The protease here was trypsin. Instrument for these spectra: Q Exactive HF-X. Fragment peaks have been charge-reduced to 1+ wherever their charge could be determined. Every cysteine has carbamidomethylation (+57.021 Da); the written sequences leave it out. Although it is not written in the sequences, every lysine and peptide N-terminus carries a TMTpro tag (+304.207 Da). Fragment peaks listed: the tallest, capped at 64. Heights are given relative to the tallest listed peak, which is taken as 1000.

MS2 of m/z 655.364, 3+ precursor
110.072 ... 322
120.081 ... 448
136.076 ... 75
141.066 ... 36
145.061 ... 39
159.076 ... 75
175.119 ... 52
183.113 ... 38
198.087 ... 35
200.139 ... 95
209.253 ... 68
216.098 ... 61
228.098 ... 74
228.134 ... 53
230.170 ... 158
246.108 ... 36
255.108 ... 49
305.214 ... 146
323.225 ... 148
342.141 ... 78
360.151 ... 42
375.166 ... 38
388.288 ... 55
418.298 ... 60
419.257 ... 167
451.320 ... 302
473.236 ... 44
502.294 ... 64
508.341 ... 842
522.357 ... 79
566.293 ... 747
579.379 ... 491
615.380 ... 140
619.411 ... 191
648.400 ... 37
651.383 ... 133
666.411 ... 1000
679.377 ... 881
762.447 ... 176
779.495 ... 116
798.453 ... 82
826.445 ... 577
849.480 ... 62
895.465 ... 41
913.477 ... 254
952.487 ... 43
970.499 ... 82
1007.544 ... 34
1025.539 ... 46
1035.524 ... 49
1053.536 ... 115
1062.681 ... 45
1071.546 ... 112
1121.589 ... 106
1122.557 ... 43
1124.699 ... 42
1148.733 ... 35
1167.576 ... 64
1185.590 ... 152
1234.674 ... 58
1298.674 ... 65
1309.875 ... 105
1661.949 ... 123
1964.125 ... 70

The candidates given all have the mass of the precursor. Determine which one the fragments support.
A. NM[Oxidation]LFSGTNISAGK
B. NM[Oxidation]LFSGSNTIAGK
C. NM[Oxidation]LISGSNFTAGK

Chosen: A (NM[Oxidation]LFSGTNISAGK).

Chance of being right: 99%
Peak labels: 451.320 [y1], 508.341 [y2], 579.379 [y3], 666.411 [y4], 779.495 [y5], 419.257 [b1], 566.293 [b2], 679.377 [b3], 826.445 [b4], 913.477 [b5], 970.499 [b6], 1071.546 [b7], 1185.590 [b8], 1298.674 [b9], 648.400 [y4-H2O], 502.294 [b2-CH4SO], 615.380 [b3-CH4SO], 762.447 [b4-CH4SO], 849.480 [b5-CH4SO], 895.465 [b5-H2O], 952.487 [b6-H2O], 1007.544 [b7-CH4SO], 1053.536 [b7-H2O], 1121.589 [b8-CH4SO], 1167.576 [b8-H2O], 1234.674 [b9-CH4SO], 651.383 [a3], 798.453 [a4], 141.066 [GT-H2O internal], 145.061 [SG internal], 159.076 [GT internal], 198.087 [TN-H2O internal], 200.139 [NI-CO internal], 216.098 [TN internal], 228.098 [SGT-H2O internal], 228.134 [NI internal], 246.108 [SGT internal], 360.151 [SGTN internal], 120.081 [immonium F], 305.214 [tag ion]